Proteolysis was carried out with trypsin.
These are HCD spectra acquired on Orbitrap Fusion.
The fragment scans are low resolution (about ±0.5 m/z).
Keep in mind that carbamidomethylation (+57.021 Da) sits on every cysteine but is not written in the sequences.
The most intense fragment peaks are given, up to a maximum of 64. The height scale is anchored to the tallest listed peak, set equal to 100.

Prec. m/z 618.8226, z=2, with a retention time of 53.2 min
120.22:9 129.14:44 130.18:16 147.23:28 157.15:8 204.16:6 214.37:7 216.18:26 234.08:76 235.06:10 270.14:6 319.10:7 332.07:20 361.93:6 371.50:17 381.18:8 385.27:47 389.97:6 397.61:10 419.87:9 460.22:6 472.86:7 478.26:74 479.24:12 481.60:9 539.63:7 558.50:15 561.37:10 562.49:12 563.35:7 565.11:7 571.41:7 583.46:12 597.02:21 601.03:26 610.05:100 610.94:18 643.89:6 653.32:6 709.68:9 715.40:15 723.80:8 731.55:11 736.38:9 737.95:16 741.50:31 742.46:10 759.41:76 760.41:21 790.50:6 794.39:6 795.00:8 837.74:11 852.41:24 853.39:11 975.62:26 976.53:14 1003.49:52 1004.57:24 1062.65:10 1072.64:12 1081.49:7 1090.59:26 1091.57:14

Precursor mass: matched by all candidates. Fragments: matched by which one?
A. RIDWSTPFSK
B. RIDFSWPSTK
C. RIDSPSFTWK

A (RIDWSTPFSK). Matches (b and y ions) = 11 for A, 5 for B and 5 for C.

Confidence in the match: 99%
Ion assignments:
610.05 → parent-H2O 2+
234.08 → y2
759.41 → b6
478.26 → y4
1003.49 → b8
385.27 → b3
129.14 → a1
147.23 → y1
216.18 → y2-H2O
1090.59 → b9
852.41 → y7
1004.57 → b8 M+1
760.41 → b6 M+1
1091.57 → b9 M+1
479.24 → y4 M+1
853.39 → y7 M+1
120.22 → immonium F
381.18 → y3
571.41 → b4
460.22 → y4-H2O
270.14 → b2